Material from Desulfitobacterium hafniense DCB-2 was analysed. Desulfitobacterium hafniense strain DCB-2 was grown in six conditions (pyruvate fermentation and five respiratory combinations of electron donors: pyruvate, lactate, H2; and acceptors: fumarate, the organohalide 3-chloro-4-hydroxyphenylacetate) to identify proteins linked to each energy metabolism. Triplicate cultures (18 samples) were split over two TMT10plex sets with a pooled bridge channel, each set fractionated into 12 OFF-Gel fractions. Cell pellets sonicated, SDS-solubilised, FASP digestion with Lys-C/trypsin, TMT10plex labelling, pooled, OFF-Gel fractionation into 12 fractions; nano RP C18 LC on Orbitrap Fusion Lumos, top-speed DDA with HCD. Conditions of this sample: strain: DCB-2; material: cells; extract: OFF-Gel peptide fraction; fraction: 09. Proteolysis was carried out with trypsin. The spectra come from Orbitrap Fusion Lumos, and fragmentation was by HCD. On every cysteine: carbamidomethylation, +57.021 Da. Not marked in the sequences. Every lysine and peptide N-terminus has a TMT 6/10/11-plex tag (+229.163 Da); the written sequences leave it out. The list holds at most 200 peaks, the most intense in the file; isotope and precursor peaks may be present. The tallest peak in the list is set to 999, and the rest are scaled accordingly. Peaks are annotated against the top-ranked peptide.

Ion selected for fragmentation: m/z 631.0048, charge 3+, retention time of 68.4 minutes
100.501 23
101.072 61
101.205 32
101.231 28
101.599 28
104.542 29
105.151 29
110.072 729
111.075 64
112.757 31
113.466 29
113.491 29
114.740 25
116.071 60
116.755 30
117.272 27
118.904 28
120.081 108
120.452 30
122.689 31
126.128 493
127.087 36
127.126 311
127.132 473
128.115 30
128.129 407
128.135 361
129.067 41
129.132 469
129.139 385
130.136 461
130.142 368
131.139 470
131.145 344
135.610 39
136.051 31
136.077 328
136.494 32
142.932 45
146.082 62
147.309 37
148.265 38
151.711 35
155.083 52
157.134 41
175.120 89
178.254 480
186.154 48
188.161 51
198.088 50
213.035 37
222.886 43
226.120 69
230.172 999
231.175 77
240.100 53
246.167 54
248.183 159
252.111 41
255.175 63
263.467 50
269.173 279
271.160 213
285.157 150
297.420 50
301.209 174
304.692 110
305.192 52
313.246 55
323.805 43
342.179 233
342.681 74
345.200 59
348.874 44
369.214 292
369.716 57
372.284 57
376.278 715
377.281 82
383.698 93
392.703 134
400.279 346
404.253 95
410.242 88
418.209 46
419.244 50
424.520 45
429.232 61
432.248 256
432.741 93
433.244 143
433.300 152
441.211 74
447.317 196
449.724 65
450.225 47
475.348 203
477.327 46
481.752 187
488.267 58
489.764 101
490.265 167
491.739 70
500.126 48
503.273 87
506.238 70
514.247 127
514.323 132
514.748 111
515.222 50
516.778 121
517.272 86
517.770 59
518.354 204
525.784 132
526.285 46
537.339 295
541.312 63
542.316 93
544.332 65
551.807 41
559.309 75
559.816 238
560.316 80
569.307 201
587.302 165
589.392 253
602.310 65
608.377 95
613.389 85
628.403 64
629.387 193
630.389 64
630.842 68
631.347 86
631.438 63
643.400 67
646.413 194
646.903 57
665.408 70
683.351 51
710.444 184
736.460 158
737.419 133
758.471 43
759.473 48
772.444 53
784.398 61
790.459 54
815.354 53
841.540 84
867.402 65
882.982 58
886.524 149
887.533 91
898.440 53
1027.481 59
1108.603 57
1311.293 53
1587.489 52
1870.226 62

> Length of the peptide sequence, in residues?
A total of 11 residues.

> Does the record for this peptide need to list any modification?
Yes. What should be reported: oxidation on W1.

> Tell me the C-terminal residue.
Lysine (K).

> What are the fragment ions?
376.278 y1 +K, 475.348 y2 +V, 589.392 y3 +N, 736.460 y4 +F, 432.248 b1 +W[Oxidation], 569.307 b2 +H, 285.157 b2++, 683.351 b3 +N, 342.179 b3++, 784.398 b4 +T, 392.703 b4++, 898.440 b5 +N, 449.724 b5++, 1027.481 b6 +E, 514.247 b6++, 383.698 b4-H2O++, 441.211 b5-NH3++, 404.253 a1, 541.312 a2, 101.072 imm. Q, 110.072 imm. H, 120.081 imm. F, 230.172 whole tag, 126.128 tag reporter, 127.126 tag reporter, 127.132 tag reporter, 128.129 tag reporter, 128.135 tag reporter, 129.132 tag reporter, 129.139 tag reporter, 130.136 tag reporter, 130.142 tag reporter, 131.139 tag reporter, 131.145 tag reporter, 111.075 imm. H M+1, 231.175 whole tag M+1, 342.681 b3++ M+1, 377.281 y1 M+1, 450.225 b5++ M+1, 514.748 b6++ M+1

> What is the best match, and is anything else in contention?
W[Oxidation]HNTNEQFNVK
ID confidence: highly likely

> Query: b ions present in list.
b1, b2, b3, b4, b5 and b6.

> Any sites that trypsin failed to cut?
No.